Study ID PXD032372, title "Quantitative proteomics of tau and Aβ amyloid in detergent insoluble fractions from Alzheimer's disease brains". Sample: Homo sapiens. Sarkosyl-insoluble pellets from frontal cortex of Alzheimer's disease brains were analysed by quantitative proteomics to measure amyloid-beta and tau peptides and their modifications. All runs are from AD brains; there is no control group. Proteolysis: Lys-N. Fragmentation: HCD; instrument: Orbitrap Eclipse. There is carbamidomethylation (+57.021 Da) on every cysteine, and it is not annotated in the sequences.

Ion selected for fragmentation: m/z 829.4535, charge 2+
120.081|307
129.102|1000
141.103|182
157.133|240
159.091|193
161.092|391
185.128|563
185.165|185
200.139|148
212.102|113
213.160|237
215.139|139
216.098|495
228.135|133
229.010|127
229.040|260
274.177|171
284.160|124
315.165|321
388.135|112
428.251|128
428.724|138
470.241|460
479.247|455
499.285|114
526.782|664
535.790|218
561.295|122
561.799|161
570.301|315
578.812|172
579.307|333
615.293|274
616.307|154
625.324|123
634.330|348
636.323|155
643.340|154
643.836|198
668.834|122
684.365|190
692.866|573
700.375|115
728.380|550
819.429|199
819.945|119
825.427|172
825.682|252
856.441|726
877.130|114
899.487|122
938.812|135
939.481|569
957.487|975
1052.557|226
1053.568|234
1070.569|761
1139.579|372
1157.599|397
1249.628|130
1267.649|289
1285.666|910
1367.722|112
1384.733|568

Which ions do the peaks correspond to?
ion	m/z
b8	957.487
b11	1285.666
b9	1070.569
b7	856.441
b9-H2O²⁺	526.782
b12²⁺	692.866
b8-H2O	939.481
b12	1384.733
int LA	185.128
b6	728.380
int SQ	216.098
b8-H2O²⁺	470.241
b8²⁺	479.247
b10	1157.599
y2	161.092
b10-H2O	1139.579
b11-H2O²⁺	634.330
b10²⁺	579.307
int SQV	315.165
b10-H2O²⁺	570.301
b11-H2O	1267.649
b5	615.293
int LA-CO	157.133
int VL	213.160
b9-H2O 13C	1053.568
b9-H2O	1052.557
b9²⁺	535.790
b12-NH3²⁺	684.365
int VL-CO	185.165
y3	274.177
b11²⁺	643.340
int QV-CO	200.139
int TL	215.139
b7²⁺	428.724
int QV	228.135
int LSQV	428.251
int EEE	388.135

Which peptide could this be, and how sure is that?
- KVEEEIQTLSQVLAA: firm, 99%

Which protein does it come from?
Tumor protein D52 (TPD52, P55327), residues 85 to 99.

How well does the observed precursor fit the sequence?
With a calculated m/z of 829.4540, the error comes to -0.6 ppm.

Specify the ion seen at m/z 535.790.
The ion at m/z 535.790 is b9²⁺, corresponding to the first 9 residues (KVEEEIQTL), charge 2+.

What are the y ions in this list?
y2 and y3.